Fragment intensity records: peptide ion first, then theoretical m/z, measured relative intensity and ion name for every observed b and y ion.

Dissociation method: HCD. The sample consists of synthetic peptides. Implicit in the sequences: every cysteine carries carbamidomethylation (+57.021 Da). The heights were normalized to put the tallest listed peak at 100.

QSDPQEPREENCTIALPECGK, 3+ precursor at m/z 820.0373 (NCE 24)
mz = 216.098, y = 22, ion = b2
mz = 295.634, y = 4, ion = y5++
mz = 331.125, y = 20, ion = b3
mz = 364.165, y = 11, ion = y3
mz = 428.178, y = 8, ion = b4
mz = 590.260, y = 100, ion = y5
mz = 655.784, y = 4, ion = b11++
mz = 685.279, y = 12, ion = b6
mz = 703.344, y = 32, ion = y6
mz = 774.381, y = 71, ion = y7
mz = 786.323, y = 10, ion = b13++
mz = 842.865, y = 9, ion = b14++
mz = 878.384, y = 14, ion = b15++
mz = 887.417, y = 91, ion = y15++
mz = 951.938, y = 12, ion = y16++
mz = 988.513, y = 17, ion = y9
mz = 1015.967, y = 6, ion = y17++
mz = 1064.494, y = 76, ion = y18++
mz = 1122.007, y = 18, ion = y19++
mz = 1165.523, y = 15, ion = y20++

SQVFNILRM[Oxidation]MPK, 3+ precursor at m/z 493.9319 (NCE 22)
mz = 216.098, y = 26, ion = b2
mz = 244.166, y = 1, ion = y2
mz = 315.166, y = 4, ion = b3
mz = 396.217, y = 1, ion = y6++
mz = 452.759, y = 1, ion = y7++
mz = 509.780, y = 3, ion = y8++
mz = 553.295, y = 1, ion = b9++
mz = 583.315, y = 29, ion = y9++
mz = 632.849, y = 100, ion = y10++
mz = 689.362, y = 2, ion = b6
mz = 696.878, y = 2, ion = y11++

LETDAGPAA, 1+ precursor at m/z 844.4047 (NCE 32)
mz = 161.092, y = 5, ion = y2
mz = 243.134, y = 27, ion = b2
mz = 258.145, y = 100, ion = y3
mz = 315.166, y = 47, ion = y4
mz = 344.182, y = 5, ion = b3
mz = 386.203, y = 10, ion = y5
mz = 459.209, y = 9, ion = b4
mz = 501.230, y = 3, ion = y6
mz = 530.246, y = 5, ion = b5
mz = 587.267, y = 8, ion = b6
mz = 602.278, y = 3, ion = y7
mz = 684.320, y = 3, ion = b7
mz = 755.357, y = 3, ion = b8

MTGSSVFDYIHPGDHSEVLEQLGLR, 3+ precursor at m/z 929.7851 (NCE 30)
mz = 175.119, y = 38, ion = y1
mz = 233.095, y = 71, ion = b2
mz = 288.203, y = 7, ion = y2
mz = 290.117, y = 10, ion = b3
mz = 458.309, y = 7, ion = y4
mz = 586.367, y = 11, ion = y5
mz = 715.410, y = 20, ion = y6
mz = 775.402, y = 100, ion = y14++
mz = 828.494, y = 29, ion = y7
mz = 843.932, y = 35, ion = y15++
mz = 927.562, y = 19, ion = y8
mz = 982.005, y = 20, ion = y17++
mz = 1039.519, y = 23, ion = y18++
mz = 1056.605, y = 27, ion = y9
mz = 1113.053, y = 31, ion = y19++
mz = 1143.637, y = 28, ion = y10
mz = 1162.587, y = 10, ion = y20++
mz = 1206.103, y = 9, ion = y21++
mz = 1280.696, y = 45, ion = y11
mz = 1549.797, y = 79, ion = y14

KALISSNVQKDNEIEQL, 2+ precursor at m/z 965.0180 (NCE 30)
mz = 132.102, y = 11, ion = y1
mz = 200.139, y = 21, ion = b2
mz = 260.160, y = 56, ion = y2
mz = 313.223, y = 56, ion = b3
mz = 389.203, y = 23, ion = y3
mz = 426.307, y = 100, ion = b4
mz = 513.340, y = 29, ion = b5
mz = 714.378, y = 76, ion = b13++
mz = 770.920, y = 55, ion = b14++
mz = 813.483, y = 76, ion = b8
mz = 835.441, y = 70, ion = b15++
mz = 899.471, y = 86, ion = b16++
mz = 941.541, y = 64, ion = b9
mz = 988.495, y = 23, ion = y8
mz = 1069.636, y = 27, ion = b10
mz = 1116.553, y = 18, ion = y9
mz = 1184.663, y = 20, ion = b11
mz = 1503.729, y = 18, ion = y13